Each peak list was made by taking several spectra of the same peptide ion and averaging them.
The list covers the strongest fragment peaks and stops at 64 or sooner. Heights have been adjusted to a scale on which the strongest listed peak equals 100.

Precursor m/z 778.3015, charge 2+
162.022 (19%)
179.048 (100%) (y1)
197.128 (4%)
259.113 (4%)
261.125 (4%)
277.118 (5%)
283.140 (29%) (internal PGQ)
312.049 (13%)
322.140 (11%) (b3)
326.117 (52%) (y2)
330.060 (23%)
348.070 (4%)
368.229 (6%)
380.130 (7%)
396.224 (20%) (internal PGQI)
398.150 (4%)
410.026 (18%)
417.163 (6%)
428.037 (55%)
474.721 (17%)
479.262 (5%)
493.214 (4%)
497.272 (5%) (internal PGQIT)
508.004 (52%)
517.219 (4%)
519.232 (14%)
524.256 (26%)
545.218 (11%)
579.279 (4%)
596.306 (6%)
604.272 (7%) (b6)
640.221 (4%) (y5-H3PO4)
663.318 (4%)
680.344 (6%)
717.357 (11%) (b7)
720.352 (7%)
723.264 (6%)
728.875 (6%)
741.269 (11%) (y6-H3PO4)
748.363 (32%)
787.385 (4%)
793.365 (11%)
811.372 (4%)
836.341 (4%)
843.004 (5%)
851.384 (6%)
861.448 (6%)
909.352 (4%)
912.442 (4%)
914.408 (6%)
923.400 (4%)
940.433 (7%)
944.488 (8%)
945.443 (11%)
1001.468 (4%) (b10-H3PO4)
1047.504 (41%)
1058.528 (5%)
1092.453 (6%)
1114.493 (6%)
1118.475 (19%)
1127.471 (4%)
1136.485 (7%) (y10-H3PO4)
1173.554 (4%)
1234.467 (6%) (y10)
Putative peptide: SAYPGQITS[Phospho]NMFC[Carbamidomethyl] [fair, 75%] or SAYPGQIT[Phospho]SNMFC[Carbamidomethyl] [speculative, 20%]
Too few site-determining ions to place the modification firmly.

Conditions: Sample source (organism): Escherichia coli. MS2 fragmentation method: HCD.